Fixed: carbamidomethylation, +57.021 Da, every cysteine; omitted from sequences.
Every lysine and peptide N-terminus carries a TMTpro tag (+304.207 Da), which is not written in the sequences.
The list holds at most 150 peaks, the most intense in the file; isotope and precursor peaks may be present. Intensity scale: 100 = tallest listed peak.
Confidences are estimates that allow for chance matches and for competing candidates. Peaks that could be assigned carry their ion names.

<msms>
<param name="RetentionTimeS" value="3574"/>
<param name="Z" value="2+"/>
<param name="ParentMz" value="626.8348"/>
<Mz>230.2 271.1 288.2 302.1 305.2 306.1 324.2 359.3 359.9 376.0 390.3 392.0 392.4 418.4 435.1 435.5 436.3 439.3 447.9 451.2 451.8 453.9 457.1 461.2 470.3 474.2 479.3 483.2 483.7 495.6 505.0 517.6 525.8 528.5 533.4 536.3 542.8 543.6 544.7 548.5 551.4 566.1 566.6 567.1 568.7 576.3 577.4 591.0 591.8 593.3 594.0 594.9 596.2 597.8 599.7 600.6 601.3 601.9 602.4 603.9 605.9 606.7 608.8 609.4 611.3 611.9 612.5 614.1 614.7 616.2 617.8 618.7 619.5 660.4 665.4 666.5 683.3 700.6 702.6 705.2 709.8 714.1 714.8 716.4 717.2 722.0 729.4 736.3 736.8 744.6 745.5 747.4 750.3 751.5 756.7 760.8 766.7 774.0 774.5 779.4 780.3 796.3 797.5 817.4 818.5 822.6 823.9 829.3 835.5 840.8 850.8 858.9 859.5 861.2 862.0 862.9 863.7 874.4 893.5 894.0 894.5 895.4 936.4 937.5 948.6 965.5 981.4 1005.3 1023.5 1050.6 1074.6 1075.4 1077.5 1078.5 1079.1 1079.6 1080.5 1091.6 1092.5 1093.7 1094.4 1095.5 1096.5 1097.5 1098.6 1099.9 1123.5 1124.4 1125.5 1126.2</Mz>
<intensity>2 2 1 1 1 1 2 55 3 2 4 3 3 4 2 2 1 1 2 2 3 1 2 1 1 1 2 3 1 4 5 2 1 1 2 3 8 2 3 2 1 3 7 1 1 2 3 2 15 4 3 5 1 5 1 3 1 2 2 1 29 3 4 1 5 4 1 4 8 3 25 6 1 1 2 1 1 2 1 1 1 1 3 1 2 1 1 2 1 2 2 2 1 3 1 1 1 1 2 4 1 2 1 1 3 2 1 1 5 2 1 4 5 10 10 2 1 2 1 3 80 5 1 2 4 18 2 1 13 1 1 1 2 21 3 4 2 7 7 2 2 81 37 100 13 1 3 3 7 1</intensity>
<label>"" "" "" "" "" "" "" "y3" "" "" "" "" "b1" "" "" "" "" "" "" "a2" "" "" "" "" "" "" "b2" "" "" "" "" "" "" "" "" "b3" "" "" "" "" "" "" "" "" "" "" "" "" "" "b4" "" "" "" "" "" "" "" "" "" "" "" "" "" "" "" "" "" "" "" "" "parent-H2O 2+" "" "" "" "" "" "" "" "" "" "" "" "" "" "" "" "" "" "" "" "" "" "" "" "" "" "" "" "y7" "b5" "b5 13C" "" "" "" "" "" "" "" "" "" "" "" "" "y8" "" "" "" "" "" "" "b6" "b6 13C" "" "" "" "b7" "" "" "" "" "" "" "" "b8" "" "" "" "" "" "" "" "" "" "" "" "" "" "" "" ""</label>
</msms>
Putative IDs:
1) SSGGWDALR (confidence 99%)
Mass error: +1.4 ppm | Intensity explained: 28% | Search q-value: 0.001 | Observed mass: 1251.655 Da

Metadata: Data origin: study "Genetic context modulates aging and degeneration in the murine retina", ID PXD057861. In terms of species, the sample is from Mus musculus. Sample details: material: retina; mixed conditions: nine mouse strains at 4, 12 and 18 months, both sexes, plus pooled carrier channel. Proteolysis: trypsin. Instrument: Orbitrap Eclipse, CID. Fragment masses are of low resolution, good to about 0.5 m/z.